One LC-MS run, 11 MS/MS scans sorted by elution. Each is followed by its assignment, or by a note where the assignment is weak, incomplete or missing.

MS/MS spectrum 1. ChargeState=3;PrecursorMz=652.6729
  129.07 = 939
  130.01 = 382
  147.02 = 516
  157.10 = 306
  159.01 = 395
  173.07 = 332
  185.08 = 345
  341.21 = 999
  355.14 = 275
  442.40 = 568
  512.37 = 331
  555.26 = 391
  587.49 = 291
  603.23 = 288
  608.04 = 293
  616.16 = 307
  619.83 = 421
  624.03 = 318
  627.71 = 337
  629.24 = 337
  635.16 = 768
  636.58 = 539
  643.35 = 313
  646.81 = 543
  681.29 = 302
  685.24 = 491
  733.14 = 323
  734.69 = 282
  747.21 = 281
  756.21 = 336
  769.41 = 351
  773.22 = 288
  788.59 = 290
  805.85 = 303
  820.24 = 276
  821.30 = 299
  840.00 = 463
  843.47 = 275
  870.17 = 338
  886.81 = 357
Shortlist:
- LATTTSHSTAAASATAATPPK (prob. 90%)
Identified fragments:
129.07 → y1-H2O
147.02 → y1
157.10 → a2
185.08 → b2
341.21 → y3
442.40 → y4
636.58 → b14 2+
646.81 → precursor-H2O 3+
685.24 → y7
734.69 → y16 2+
756.21 → y8
843.47 → y9
886.81 → y19 2+

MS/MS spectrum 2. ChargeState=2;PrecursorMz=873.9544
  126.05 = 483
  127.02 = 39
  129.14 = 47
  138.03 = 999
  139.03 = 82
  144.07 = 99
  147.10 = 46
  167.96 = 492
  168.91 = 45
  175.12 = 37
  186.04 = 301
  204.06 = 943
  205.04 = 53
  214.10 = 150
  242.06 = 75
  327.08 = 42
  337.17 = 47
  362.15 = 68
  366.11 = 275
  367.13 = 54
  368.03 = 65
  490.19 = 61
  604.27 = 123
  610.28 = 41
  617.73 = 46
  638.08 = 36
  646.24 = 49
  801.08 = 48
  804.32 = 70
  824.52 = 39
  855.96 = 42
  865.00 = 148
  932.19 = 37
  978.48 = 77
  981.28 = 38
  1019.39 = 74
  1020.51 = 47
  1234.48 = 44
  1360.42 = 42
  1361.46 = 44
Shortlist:
- QILSASQSQSINQSQK (prob. 90%)
Identified fragments:
147.10 → y1
214.10 → a2
242.06 → b2
327.08 → a3
337.17 → b3-H2O
362.15 → y3
490.19 → y4
604.27 → y5
617.73 → y11 2+
804.32 → y7
865.00 → precursor-H2O 2+
1019.39 → y9
1020.51 → y9 13C
1234.48 → y11

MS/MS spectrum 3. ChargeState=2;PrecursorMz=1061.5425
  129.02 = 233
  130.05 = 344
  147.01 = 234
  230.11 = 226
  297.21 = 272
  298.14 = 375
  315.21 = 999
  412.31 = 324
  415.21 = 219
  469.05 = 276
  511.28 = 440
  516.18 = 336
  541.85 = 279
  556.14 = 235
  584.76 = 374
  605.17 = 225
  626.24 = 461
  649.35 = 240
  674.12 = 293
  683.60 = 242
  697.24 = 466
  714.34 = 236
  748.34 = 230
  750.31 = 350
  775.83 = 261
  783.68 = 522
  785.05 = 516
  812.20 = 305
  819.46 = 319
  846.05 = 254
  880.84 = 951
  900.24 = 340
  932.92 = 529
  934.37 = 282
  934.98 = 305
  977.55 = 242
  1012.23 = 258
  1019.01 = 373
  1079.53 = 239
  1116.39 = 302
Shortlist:
- AALLAADAAPKDNDGGDAAVPAK (prob. 90%)
Identified fragments:
129.02 → y1-H2O
147.01 → y1
297.21 → y3-H2O
315.21 → y3
511.28 → b6
556.14 → y6
626.24 → b7
697.24 → b8
750.31 → b9-H2O
785.05 → y9
819.46 → b18 2+
900.24 → y10
934.37 → y20 2+

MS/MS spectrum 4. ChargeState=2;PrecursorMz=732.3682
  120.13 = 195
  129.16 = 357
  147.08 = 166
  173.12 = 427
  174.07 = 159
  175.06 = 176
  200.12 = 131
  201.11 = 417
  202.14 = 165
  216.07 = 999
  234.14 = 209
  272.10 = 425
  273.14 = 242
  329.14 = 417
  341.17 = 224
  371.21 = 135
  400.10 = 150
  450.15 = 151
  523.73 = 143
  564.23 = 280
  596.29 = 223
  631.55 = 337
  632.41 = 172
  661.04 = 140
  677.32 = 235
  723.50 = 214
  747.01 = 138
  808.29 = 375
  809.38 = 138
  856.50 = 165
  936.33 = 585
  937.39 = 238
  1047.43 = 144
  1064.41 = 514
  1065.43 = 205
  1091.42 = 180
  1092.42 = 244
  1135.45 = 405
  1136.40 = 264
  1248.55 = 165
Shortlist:
- SQLAQQMLNSSTR (prob. 99%)
Identified fragments:
175.06 → y1
216.07 → b2
329.14 → b3
400.10 → b4
450.15 → y4
523.73 → y9-H2O 2+
564.23 → y5
677.32 → y6
723.50 → precursor-H2O 2+
808.29 → y7
809.38 → y7 13C
936.33 → y8
937.39 → y8 13C
1047.43 → y9-NH3
1064.41 → y9
1065.43 → y9 13C
1135.45 → y10
1136.40 → y10 13C
1248.55 → y11

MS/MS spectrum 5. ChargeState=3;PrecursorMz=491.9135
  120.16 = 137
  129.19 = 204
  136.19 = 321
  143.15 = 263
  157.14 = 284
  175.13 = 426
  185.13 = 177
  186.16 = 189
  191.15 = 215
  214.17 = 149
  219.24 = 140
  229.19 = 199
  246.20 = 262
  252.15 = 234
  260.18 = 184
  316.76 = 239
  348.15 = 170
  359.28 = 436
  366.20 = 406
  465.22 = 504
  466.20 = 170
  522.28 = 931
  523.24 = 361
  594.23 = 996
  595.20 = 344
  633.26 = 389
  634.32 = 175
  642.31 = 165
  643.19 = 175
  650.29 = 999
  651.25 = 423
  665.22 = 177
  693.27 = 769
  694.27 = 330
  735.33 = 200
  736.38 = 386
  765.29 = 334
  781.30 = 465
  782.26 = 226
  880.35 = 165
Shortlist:
- HNNVEVMQYLAR (prob. 99%)
Identified fragments:
136.19 → immonium Y
157.14 → y1-H2O
175.13 → y1
229.19 → y2-NH3
246.20 → y2
252.15 → b2
348.15 → b3-H2O
359.28 → y3
366.20 → b3
465.22 → b4
466.20 → b4 13C
522.28 → y4
523.24 → y4 13C
594.23 → b5
595.20 → b5 13C
650.29 → y5 or b11 2+
693.27 → b6
694.27 → b6 13C
781.30 → y6
782.26 → y6 13C
880.35 → y7

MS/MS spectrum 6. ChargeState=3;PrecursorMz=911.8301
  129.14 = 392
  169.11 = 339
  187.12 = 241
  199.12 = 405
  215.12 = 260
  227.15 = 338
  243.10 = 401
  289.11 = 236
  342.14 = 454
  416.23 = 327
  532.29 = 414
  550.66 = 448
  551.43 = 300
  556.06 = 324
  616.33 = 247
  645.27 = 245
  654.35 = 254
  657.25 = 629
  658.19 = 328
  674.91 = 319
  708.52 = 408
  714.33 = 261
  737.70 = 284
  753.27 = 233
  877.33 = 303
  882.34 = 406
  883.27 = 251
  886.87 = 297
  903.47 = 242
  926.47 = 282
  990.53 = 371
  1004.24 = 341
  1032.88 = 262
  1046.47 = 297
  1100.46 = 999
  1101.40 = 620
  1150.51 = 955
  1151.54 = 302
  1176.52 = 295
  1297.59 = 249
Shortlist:
- ILDVANKQPGSQGEPVPSSALLGLQSK (prob. 90%)
Identified fragments:
129.14 → y1-H2O
199.12 → a2
227.15 → b2
342.14 → b3
532.29 → y5
645.27 → y6
882.34 → b8
883.27 → b8 13C
926.47 → y19 2+
990.53 → y20 2+
1100.46 → y11
1101.40 → y11 13C

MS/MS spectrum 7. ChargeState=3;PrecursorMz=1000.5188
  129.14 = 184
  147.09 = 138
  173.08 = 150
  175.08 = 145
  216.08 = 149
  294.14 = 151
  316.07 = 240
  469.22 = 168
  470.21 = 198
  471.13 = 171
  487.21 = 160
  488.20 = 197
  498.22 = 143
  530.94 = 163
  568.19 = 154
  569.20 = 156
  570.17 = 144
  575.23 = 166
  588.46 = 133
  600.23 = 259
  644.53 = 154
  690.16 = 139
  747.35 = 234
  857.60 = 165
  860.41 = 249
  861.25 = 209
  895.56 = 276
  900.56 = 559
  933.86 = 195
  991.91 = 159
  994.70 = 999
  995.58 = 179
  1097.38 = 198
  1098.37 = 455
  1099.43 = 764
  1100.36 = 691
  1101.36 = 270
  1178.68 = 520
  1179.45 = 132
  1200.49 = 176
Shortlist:
- EADLSKGEELQPLTLSLDKELDQTAQK (prob. 90%)
Identified fragments:
147.09 → y1
173.08 → a2
316.07 → b3
488.20 → a5
498.22 → b5-H2O
530.94 → y9 2+ or y14 3+
575.23 → y5
588.46 → y10 2+
690.16 → y6 or b19 3+
747.35 → b14-H2O 2+
895.56 → y24 3+
900.56 → y16 2+
933.86 → y25 3+
994.70 → precursor-H2O 3+
1099.43 → b20 2+
1178.68 → y21 2+
1200.49 → b11

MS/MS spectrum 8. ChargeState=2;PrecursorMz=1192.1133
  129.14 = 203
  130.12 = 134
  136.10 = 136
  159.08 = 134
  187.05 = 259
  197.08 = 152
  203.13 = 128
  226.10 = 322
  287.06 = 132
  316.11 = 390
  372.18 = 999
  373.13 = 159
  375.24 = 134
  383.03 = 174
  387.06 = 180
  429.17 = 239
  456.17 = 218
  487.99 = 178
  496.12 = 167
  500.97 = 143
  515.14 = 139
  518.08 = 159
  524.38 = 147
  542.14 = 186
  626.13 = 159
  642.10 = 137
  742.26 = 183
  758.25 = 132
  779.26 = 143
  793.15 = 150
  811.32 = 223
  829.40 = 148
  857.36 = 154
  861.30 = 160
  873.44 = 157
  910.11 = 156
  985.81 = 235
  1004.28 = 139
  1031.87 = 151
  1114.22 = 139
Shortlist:
- SVEILSSLVLQTTM(+15.99)GC(+57.02)YLPQK (prob. 90%)
Identified fragments:
136.10 → immonium Y
159.08 → a2
187.05 → b2
316.11 → b3
372.18 → y3
373.13 → y3 13C
429.17 → b4
524.38 → b5-H2O
542.14 → b5
811.32 → b8-H2O
829.40 → b8

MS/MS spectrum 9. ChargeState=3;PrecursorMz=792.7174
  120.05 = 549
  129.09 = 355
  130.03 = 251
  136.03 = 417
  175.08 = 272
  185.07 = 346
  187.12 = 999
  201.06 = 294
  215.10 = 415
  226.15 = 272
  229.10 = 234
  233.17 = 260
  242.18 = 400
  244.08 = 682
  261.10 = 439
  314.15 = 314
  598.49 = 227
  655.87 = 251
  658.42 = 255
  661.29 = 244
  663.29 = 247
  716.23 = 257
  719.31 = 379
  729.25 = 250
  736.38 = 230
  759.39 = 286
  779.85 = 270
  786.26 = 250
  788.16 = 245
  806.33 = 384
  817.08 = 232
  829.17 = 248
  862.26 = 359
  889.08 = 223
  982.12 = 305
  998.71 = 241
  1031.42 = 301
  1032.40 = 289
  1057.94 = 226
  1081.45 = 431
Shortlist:
- TLGNMDLALMHFSWATDLDPK (prob. 90%)
Identified fragments:
120.05 → immonium F
129.09 → y1-H2O
187.12 → a2
215.10 → b2
226.15 → y2-H2O
244.08 → y2
716.23 → b13 2+
759.39 → y7
1057.94 → b19-H2O 2+
1081.45 → y19 2+

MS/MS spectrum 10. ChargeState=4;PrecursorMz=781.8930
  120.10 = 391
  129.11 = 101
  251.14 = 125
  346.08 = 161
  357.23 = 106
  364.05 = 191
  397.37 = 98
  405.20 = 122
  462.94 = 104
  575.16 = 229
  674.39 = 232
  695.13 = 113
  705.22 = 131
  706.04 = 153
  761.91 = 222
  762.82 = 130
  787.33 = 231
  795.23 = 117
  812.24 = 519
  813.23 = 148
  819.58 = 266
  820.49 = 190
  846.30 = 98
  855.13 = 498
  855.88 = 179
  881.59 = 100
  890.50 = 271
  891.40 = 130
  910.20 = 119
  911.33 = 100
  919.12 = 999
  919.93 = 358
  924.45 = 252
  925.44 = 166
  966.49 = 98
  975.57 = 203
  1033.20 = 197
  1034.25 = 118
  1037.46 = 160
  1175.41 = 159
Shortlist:
- LHSNC(+57.02)TVFTDLGAADLNEELHLVAVVMR (prob. 99%)
Identified fragments:
120.10 → immonium F
251.14 → b2
357.23 → b6 2+
405.20 → y3
462.94 → y8 2+
575.16 → y5
674.39 → y6
695.13 → b6-H2O
705.22 → y12 2+
761.91 → y13 2+
787.33 → y7
795.23 → b7-NH3
812.24 → b7
813.23 → b7 13C
819.58 → y14 2+
855.13 → y15 2+
881.59 → y16-H2O 2+
890.50 → y16 2+
919.12 → y17 2+
924.45 → y8
925.44 → y8 13C
966.49 → y18-H2O 2+
975.57 → y18 2+
1033.20 → y19 2+
1037.46 → y9
1175.41 → b10

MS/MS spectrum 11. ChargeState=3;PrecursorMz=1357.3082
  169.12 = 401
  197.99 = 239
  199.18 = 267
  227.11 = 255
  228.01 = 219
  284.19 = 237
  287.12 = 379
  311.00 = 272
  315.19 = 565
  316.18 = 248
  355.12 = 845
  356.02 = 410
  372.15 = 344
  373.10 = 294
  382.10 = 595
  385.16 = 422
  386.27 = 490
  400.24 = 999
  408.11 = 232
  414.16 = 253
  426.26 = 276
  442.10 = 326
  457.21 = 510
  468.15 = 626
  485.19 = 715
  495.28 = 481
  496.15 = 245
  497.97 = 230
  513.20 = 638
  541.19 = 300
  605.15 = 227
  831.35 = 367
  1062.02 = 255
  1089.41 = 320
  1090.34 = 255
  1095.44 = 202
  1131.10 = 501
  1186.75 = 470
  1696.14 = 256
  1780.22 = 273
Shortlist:
- LLASGAPAPTGPFQYESFHVFDWDAYLEETGSEAAPAK (prob. 60%)
Identified fragments:
199.18 → a2
227.11 → b2
315.19 → y3
385.16 → b4
386.27 → y4
414.16 → a5
442.10 → b5
457.21 → y5
485.19 → a6
495.28 → b6-H2O
513.20 → b6
831.35 → y9
1089.41 → y11
1090.34 → y11 13C
1186.75 → y32 3+

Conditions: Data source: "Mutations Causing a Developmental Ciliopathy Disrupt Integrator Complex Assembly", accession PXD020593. Species listed for the study: Drosophila melanogaster and Homo sapiens. The protein sample was treated with trypsin for digestion. MS used: Orbitrap Fusion. Fragment m/z values are accurate only to about 0.5.